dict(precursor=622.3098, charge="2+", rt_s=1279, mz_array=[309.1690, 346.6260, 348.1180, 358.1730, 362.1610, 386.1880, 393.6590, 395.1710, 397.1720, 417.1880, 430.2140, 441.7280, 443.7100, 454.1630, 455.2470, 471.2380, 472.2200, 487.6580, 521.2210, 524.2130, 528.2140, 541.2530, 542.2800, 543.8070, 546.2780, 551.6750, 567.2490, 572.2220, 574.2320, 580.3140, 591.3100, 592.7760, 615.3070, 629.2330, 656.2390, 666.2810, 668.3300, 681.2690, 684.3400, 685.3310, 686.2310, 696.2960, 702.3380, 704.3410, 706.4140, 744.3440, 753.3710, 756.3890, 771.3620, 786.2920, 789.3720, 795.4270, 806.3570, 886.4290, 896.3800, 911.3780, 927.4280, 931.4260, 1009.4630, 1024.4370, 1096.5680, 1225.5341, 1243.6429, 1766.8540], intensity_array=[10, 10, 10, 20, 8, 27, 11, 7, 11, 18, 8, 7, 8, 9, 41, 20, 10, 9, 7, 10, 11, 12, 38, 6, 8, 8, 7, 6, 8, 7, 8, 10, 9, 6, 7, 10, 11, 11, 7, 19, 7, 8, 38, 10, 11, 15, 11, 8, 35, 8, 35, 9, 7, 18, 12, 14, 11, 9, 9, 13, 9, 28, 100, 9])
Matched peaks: 455.2470 y4, 542.2800 y5, 702.3380 b8, 789.3720 b9, 886.4290 b10, 1096.5680 b12, 684.3400 b8-H2O, 771.3620 b9-H2O
Assignment: SGGSTVNVSPPLE
Conf.: probable
Mods: none
Chemical formula: C52H86N14O21
Theoretical neutral mass: 1242.6092 Da
Error: -3.3 ppm
Matched intensity: 25%
Bonds covered: 4 of 12
Residues the ladder does not order: S1-V8, P11-L12

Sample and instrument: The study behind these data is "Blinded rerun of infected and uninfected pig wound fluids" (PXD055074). The biological material was derived from Sus scrofa domesticus. The sample: material: wound fluid from dressing; time: 24 hours post infection (day 1); extract: endogenous peptides (30 kDa filtrate). Digestion enzyme: trypsin. Data were collected on timsTOF HT.